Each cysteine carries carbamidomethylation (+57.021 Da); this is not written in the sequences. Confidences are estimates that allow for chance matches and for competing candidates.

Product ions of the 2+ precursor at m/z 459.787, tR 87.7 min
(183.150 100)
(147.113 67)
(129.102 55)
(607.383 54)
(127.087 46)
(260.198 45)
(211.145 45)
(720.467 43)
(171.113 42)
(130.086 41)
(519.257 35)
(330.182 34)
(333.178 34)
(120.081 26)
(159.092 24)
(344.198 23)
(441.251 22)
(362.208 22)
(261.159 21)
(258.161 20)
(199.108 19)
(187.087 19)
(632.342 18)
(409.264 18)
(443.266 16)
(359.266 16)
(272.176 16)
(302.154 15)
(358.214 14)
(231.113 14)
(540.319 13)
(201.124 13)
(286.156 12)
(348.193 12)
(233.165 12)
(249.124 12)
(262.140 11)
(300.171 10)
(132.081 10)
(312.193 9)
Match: TPLFTVLK (confident)
PTMs: none; Molecular formula: C45H75N9O11; Backbone bonds with an ion: 6 of 7; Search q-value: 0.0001; Species: Fusobacterium nucleatum; Precursor neutral mass: 917.559 Da; Stretches of unproven order: F4-T5
Ion assignments: y1 = 147.113, y1-H2O = 129.102, y5 = 607.383, y2 = 260.198, y6 = 720.467, a2 = 171.113, y1-NH3 = 130.086, FTV-H2O internal = 330.182, imm(F) = 120.081, LFT-H2O internal = 344.198, b4-H2O = 441.251, LFT internal = 362.208, b2 = 199.108, y7++ = 409.264, y3 = 359.266, PLF internal = 358.214, FTV internal = 348.193, b3 = 312.193

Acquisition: In terms of species, the sample is from Fusobacterium nucleatum subsp. nucleatum ATCC 23726. The sample: strain: ATCC 23726; material: cells; genome: NZ_CP028109.1. enzyme=trypsin. Spectra were acquired by HCD fragmentation; the instrument was Orbitrap Fusion.